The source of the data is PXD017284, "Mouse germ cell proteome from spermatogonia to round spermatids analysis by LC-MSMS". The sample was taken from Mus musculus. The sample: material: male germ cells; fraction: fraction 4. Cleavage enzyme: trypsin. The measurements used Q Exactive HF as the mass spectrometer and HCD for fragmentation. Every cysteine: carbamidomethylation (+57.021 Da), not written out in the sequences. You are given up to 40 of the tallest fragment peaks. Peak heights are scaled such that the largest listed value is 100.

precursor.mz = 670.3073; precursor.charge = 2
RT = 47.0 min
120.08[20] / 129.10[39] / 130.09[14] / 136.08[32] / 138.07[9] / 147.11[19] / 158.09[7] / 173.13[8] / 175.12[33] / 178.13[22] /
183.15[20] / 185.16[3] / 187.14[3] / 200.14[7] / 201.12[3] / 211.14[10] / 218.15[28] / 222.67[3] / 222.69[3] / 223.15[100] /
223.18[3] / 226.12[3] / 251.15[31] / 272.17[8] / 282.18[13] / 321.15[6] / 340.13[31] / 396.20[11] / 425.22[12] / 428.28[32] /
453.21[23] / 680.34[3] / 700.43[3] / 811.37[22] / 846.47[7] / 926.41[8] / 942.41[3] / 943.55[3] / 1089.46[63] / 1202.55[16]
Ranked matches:
1. HIYDMSTVMSR - 0.99
PTMs: none; Chemical formula: C56H90N16O18S2; Calculated mass: 1338.6060 Da; Mass error: -4.5 ppm; Intensity explained: 49%; Backbone bonds with an ion: 6 of 10; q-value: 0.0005; Taxon: Mus musculus; Specificity: one end was not made by the enzyme; Residues the ladder does not order: S6-S10
Matched peaks: 136.08: immonium Y, 158.09: y1-NH3, 173.13: TV-CO internal, 175.12: y1, 201.12: TV internal, 223.15: a2, 251.15: b2, 396.20: b3-H2O, 680.34: y6, 811.37: y7, 926.41: y8, 1089.46: y9, 1202.55: y10